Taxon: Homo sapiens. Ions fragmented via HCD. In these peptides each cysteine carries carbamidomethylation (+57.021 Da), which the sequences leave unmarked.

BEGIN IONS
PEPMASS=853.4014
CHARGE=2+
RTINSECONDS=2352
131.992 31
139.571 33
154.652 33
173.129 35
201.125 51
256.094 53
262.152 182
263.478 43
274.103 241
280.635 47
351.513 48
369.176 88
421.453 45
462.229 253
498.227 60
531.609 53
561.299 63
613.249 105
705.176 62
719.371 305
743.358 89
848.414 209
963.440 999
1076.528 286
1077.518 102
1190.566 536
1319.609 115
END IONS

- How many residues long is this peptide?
  Residues: 16.

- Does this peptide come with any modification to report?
  None.

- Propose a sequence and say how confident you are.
  ADSLENIDESAVAESR
Certainty: 99%

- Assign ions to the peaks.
  173.129  int. SL-CO
201.125  int. SL
256.094  b(3)-H2O
262.152  y(2)
274.103  b(3)
369.176  b(4)-H2O
462.229  y(4)
561.299  y(5)
613.249  b(6)-NH3
719.371  y(7)
743.358  b(7)
848.414  y(8)
963.440  y(9)
1076.528  y(10)
1190.566  y(11)
1319.609  y(12)

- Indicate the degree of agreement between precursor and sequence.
  The calculated value is m/z 853.3974, and the resulting error is +4.7 ppm.

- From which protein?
  START domain-containing protein 10 (STARD10, Q9Y365), residues 257 to 272.

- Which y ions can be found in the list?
  y2, y4, y5, y7, y8, y9, y10, y11 and y12.

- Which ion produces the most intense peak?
  m/z 963.440 is labelled y(9), which refers to the last 9 residues (DESAVAESR), charge 1+.